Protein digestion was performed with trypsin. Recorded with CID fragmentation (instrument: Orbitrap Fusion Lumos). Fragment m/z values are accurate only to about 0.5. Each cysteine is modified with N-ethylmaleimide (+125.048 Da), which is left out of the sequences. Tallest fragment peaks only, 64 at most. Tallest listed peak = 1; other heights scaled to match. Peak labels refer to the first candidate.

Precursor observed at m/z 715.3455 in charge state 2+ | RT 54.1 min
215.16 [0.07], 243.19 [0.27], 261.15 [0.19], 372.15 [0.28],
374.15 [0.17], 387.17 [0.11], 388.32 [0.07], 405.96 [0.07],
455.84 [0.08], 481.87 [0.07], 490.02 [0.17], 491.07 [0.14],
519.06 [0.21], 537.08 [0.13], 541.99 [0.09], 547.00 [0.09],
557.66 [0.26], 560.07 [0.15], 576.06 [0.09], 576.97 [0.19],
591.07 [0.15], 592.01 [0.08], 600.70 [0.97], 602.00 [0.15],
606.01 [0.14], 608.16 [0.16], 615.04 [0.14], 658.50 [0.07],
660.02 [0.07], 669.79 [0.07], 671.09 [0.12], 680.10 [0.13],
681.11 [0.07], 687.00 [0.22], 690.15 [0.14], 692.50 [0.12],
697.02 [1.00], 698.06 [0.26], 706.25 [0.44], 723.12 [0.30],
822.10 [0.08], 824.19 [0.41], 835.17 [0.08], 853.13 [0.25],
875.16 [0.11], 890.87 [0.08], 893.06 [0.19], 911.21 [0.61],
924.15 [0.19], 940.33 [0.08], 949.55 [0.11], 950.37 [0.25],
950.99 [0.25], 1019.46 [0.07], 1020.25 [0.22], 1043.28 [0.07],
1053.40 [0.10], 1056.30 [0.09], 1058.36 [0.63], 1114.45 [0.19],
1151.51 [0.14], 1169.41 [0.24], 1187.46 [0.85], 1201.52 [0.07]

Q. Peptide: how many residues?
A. The peptide has 13 residues.

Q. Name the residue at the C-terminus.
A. K (lysine).

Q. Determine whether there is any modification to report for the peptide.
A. Nope.

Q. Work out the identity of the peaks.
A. a2 215.16; y3 261.15; b3 372.15; y4 374.15; b4 519.06; y5 537.08; y6-NH3 591.07; y6-NH3 isotope 592.01; b5 606.01; y6 608.16; precursor-H2O++ 706.25; y7 723.12; b7 822.10; y8 824.19; b8-H2O 875.16; b8 893.06; y9 911.21; b9 1056.30; y10 1058.36; b10-H2O 1151.51; b10 1169.41; y11 1187.46

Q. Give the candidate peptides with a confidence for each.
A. IEEFSTDAYLGGK, probability 0.99